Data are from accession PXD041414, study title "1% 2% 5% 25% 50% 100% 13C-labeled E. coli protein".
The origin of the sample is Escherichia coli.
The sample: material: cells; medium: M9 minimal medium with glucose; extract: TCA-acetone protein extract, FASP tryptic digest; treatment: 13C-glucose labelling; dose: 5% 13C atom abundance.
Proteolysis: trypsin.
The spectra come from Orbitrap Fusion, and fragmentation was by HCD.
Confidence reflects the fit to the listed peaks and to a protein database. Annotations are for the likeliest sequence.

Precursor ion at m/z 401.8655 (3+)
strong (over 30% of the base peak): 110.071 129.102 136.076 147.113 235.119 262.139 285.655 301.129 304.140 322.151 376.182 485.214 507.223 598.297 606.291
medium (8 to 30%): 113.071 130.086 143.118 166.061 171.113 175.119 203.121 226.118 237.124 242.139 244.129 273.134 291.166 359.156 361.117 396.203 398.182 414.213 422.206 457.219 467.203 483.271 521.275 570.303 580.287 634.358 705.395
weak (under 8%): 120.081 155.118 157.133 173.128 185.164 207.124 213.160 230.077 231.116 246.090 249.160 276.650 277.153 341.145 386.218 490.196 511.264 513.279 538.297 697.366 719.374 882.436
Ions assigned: 147.113 [y1], 262.139 [y2], 376.182 [y3], 507.223 [y4], 606.291 [y5], 719.374 [y6], 882.436 [y7], 322.151 [b3], 485.214 [b4], 598.297 [b5], 697.366 [b6], 129.102 [y1-H2O], 130.086 [y1-NH3], 244.129 [y2-H2O], 359.156 [y3-NH3], 490.196 [y4-NH3], 304.140 [b3-H2O], 467.203 [b4-H2O], 580.287 [b5-H2O], 457.219 [a4], 570.303 [a5], 185.164 [internal IV-CO], 203.121 [internal VM-CO], 207.124 [internal PH-CO], 213.160 [internal IV], 230.077 [internal ND], 231.116 [internal VM], 235.119 [internal PH], 246.090 [internal MN], 249.160 [internal YI-CO], 273.134 [internal HY-CO], 277.153 [internal YI], 301.129 [internal HY], 361.117 [internal MND], 398.182 [internal PHY], 414.213 [internal HYI], 511.264 [internal PHYI], 513.279 [internal HYIV], 110.071 [imm. H], 136.076 [imm. Y]
Candidate sequences:
1) SPHYIVMNDK (prob. 0.99)
Monoisotopic mass: 1202.5754 Da | Precursor error: -0.6 ppm | Backbone bonds with an ion: 7 of 9 | From protein: Glutamate/gamma-aminobutyrate antiporter (gadC, P58229) | Position in protein: 500-509 | Protein's organism: Escherichia coli